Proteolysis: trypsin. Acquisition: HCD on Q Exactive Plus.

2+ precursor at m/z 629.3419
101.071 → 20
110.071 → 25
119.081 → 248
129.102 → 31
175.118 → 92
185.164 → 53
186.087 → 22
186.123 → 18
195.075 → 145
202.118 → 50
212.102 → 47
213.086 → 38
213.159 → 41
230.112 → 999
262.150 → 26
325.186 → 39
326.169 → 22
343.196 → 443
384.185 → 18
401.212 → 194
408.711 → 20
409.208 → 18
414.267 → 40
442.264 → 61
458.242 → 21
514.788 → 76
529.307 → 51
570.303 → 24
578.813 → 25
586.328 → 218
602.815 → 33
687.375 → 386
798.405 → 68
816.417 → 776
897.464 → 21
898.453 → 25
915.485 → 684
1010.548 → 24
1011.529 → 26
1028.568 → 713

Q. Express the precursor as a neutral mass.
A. It comes to 1256.669 Da, via (m/z − 1.00728) × 2.

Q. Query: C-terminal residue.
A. R, arginine.

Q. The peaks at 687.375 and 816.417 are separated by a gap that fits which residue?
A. Observed 129.042, residue mass 129.043, matched to glutamate (E).

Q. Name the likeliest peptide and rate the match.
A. {"TQLVETGKPER": "secure, 99%"}

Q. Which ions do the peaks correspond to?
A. b2+ 230.11, y7+ 816.42, y9+ 1028.57, y8+ 915.49, b3+ 343.20, y6+ 687.38, y5+ 586.33, y3+ 401.21, y1+ 175.12, y9++ 514.79, y7-H2O+ 798.41, b4+ 442.26, int(LV-CO) 185.16, y4+ 529.31, a2+ 202.12, b2-H2O+ 212.10, int(LV) 213.16, a4+ 414.27, b3-H2O+ 325.19, b2-NH3+ 213.09, y10++ 578.81, y8-NH3+ 898.45, y10-NH3++ 570.30, b3-NH3+ 326.17, y8++ 458.24, immonium Q 101.07, y7++ 408.71, int(GK) 186.12, y3-NH3+ 384.19

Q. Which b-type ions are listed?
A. b2, b3 and b4.

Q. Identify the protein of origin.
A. Signal peptidase I (VC_2462, Q9KPB1), residues 117 to 127.